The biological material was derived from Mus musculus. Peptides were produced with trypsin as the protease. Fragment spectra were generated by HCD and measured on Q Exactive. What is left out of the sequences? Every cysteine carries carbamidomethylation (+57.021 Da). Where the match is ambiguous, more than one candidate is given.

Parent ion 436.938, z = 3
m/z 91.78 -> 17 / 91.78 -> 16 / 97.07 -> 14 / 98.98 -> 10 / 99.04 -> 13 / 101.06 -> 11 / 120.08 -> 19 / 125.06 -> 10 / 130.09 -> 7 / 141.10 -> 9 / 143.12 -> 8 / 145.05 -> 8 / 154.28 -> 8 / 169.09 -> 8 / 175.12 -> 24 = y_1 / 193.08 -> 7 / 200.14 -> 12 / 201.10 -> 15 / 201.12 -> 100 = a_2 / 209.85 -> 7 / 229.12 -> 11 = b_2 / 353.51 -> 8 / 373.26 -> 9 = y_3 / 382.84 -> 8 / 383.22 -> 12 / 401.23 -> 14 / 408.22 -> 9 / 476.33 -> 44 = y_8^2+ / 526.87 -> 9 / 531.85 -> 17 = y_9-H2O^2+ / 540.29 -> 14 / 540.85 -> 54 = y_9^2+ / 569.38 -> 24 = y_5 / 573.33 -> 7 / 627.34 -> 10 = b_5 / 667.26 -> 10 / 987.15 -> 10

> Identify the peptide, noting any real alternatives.
- DLEIRIPVVVR [very high]